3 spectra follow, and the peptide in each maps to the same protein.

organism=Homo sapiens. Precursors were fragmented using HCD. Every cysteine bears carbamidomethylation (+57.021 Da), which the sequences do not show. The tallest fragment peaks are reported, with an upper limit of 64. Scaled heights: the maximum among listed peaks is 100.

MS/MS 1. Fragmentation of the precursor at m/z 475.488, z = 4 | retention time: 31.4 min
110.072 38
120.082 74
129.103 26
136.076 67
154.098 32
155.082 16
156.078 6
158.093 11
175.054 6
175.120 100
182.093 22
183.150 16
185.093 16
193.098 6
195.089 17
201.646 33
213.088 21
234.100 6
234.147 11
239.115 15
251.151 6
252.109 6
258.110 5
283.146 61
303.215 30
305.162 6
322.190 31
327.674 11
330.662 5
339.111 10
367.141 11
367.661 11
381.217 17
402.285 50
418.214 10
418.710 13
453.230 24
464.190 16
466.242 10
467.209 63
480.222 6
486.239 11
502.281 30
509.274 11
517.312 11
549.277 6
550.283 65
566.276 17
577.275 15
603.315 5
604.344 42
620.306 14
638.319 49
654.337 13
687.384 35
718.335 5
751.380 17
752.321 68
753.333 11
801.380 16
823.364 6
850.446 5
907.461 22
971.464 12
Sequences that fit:
#1 LPDGGHLTHGYM[+15.9949]SDVKR, probability 99%
Fragment assignments: 175.120 [y1], 303.215 [y2], 402.285 [y3], 201.646 [y3^2+], 517.312 [y4], 604.344 [y5], 751.380 [y6], 971.464 [y8], 486.239 [y8^2+], 577.275 [b6], 158.093 [y1-NH3], 687.384 [y6-CH4SO], 850.446 [y7-CH4SO], 907.461 [y8-CH4SO], 183.150 [a2], 549.277 [a6], 252.109 [int(GGH)], 464.190 [int(PDGGH)], 110.072 [immonium H], 136.076 [immonium Y]

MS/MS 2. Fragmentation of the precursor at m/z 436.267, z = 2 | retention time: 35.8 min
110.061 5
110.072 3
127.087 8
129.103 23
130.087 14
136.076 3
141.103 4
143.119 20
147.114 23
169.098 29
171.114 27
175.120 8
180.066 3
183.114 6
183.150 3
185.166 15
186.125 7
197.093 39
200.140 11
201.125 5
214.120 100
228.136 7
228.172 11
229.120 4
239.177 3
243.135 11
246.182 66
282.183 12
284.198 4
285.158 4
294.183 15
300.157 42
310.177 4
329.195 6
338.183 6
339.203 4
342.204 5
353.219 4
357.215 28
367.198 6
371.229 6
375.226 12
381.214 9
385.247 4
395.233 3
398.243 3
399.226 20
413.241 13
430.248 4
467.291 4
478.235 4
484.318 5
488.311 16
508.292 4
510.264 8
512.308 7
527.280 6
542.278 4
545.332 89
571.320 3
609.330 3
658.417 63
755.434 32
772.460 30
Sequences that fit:
#1 VNIGLEVK, probability 99%
Fragment assignments: 147.114 [y1], 246.182 [y2], 375.226 [y3], 488.311 [y4], 545.332 [y5], 658.417 [y6], 772.460 [y7], 214.120 [b2], 129.103 [y1-H2O], 130.087 [y1-NH3], 228.172 [y2-H2O], 357.215 [y3-H2O], 755.434 [y7-NH3], 197.093 [b2-NH3], 310.177 [b3-NH3], 367.198 [b4-NH3], 609.330 [b6-NH3], 186.125 [a2], 143.119 [int(IG-CO)], 171.114 [int(IG)], 200.140 [int(NI-CO)], 201.125 [int(EV-CO)], 228.136 [int(NI)], 229.120 [int(EV)], 243.135 [int(LE)], 284.198 [int(IGL)], 285.158 [int(NIG)], 300.157 [int(GLE)], 342.204 [int(LEV)], 398.243 [int(NIGL)], 399.226 [int(GLEV)], 413.241 [int(IGLE)]

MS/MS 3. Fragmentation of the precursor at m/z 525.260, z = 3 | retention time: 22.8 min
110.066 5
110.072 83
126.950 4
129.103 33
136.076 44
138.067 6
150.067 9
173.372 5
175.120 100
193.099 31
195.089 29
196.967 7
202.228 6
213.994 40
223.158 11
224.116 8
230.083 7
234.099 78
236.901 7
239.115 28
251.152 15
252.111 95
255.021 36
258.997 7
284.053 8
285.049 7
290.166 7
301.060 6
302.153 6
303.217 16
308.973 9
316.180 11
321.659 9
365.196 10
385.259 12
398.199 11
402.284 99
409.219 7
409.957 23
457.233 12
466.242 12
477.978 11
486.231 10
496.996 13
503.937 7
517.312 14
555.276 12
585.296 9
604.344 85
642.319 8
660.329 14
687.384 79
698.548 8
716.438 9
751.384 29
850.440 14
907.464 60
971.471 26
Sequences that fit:
#1 GGHLTHGYM[+15.9949]SDVKR, probability 99%
Fragment assignments: 175.120 [y1], 303.217 [y2], 402.284 [y3], 517.312 [y4], 604.344 [y5], 751.384 [y6], 971.471 [y8], 486.231 [y8^2+], 252.111 [b3], 365.196 [b4], 466.242 [b5], 302.153 [b6^2+], 660.329 [b7], 385.259 [y3-NH3], 687.384 [y6-CH4SO], 907.464 [y8-CH4SO], 234.099 [b3-H2O], 585.296 [b6-H2O], 642.319 [b7-H2O], 321.659 [b7-H2O^2+], 224.116 [a3], 195.089 [int(GH)], 223.158 [int(HL-CO)], 239.115 [int(TH)], 251.152 [int(HL)], 409.219 [int(GHLT)], 110.072 [immonium H], 136.076 [immonium Y]

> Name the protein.
Serine hydroxymethyltransferase, mitochondrial (SHMT2, P34897).

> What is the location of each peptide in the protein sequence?
LPDGGHLTHGYMSDVKR (166-182), GGHLTHGYMSDVKR (169-182), VNIGLEVK (452-459).

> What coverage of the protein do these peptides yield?
25 of 504 residues covered (5%).